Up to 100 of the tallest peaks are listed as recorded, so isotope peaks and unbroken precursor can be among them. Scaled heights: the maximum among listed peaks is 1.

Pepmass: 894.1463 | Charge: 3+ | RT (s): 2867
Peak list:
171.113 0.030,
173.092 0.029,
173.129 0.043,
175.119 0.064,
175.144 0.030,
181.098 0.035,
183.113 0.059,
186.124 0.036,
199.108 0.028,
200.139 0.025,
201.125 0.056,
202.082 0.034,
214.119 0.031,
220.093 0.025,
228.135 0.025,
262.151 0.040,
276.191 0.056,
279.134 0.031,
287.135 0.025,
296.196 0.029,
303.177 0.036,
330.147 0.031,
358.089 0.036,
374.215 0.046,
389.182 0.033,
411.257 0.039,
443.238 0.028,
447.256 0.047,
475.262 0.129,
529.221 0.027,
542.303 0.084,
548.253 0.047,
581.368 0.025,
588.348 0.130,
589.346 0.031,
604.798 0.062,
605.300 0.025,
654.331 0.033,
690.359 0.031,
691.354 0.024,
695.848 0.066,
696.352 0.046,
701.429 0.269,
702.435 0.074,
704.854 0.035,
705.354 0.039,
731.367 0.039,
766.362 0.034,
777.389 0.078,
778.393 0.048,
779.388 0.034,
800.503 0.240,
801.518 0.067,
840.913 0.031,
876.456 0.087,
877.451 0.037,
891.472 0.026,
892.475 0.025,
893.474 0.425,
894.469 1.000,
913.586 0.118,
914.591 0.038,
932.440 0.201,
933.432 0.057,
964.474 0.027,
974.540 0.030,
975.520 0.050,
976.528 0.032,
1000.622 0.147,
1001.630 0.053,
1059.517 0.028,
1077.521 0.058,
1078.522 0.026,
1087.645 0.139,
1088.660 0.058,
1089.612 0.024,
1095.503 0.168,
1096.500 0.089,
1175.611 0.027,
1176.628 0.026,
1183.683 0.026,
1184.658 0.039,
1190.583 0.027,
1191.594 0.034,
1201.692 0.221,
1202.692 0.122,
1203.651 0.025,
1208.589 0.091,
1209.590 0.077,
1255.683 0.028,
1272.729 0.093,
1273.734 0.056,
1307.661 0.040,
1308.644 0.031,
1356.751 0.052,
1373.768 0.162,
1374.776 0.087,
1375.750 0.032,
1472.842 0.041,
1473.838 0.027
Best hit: MPTIVSSTDYLVTANSSLVIITAGAR (confident)
Modifications: none
Theoretical neutral mass: 2679.4153 Da
Error: +0.7 ppm
Share of listed intensity explained: 52%
Bonds covered: 19 of 25
Protein match: L-lactate dehydrogenase (LOC101686916, A0A8U0NHL0)
Location: 117-142
Neutral mass: 2679.417 Da
What each peak is:
  171.113 internal PT-CO
  173.092 internal TA
  173.129 internal VT-CO
  175.119 y1+
  181.098 internal PT-H2O
  183.113 internal VT-H2O
  199.108 internal PT
  201.125 internal VT
  202.082 internal NS
  287.135 internal TAN
  303.177 y3+
  330.147 b3+
  374.215 y4+
  443.238 b4+
  475.262 y5+
  542.303 b5+
  588.348 y6+
  589.346 y6+ 13C
  701.429 y7+
  702.435 y7+ 13C
  800.503 y8+
  913.586 y9+
  914.591 y9+ 13C
  932.440 b9+
  1000.622 y10+
  1001.630 y10+ 13C
  1087.645 y11+
  1095.503 b10+
  1096.500 b10+ 13C
  1183.683 y12-H2O+
  1184.658 y12-NH3+
  1190.583 b11-H2O+
  1191.594 b11-H2O+ 13C
  1201.692 y12+
  1202.692 y12+ 13C
  1208.589 b11+
  1209.590 b11+ 13C
  1272.729 y13+
  1273.734 y13+ 13C
  1307.661 b12+
  1356.751 y14-NH3+
  1373.768 y14+
  1374.776 y14+ 13C
  1472.842 y15+
  1473.838 y15+ 13C

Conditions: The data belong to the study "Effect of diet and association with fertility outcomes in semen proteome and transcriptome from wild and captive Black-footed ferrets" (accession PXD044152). The material is from Mustela nigripes. The sample: material: semen (pooled by diet group); method: C18 nanoLC 60 min, Orbitrap Exploris 480, data-dependent acquisition. Protein digestion was performed with trypsin.